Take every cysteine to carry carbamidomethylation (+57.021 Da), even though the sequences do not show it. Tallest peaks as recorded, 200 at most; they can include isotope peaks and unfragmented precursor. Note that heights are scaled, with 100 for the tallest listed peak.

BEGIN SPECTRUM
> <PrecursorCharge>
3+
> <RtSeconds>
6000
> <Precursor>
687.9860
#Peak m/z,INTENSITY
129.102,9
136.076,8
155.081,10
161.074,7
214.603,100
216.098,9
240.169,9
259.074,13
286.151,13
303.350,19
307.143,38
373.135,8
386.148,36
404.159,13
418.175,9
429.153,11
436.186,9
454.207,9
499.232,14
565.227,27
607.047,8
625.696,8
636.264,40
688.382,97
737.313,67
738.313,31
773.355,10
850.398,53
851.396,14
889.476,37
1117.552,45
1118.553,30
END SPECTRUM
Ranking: {"GMNTIGPNCPGIITAEECK": "secure"}
Modified residues: only the fixed ones | Elemental formula: C84H140N24O30S3 | Cleavages seen: 9 of 18 | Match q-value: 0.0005 | From protein: Succinate--CoA ligase [ADP-forming] subunit alpha (sucD, B9L5I5) | Protein positions: 116-134 | Neutral mass: 2060.936 Da | Order taken from the database: G1-T4, G6-C9, P10-I12, C18-K19
Explained peaks: 307.143 = y_2 +CK; 436.186 = y_3 +E; 565.227 = y_4 +E; 636.264 = y_5 +A; 737.313 = y_6 +T; 850.398 = y_7 +I; 1117.552 = y_10 +PGI; 773.355 = y_14²⁺; 404.159 = b_4; 129.102 = y_1-H2O; 418.175 = y_3-H2O; 386.148 = b_4-H2O; 499.232 = b_5-H2O; 161.074 = a_2; 155.081 = int. GP; 216.098 = int. NT; 429.153 = int. GPNC; 738.313 = y_6+i; 851.396 = y_7+i; 1118.553 = y_10+i

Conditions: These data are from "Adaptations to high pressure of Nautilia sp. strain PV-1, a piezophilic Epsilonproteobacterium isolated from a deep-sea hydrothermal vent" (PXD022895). Sample from Nautilia sp. PV-1. The proteins had been digested by trypsin. Instrument = Q Exactive HF.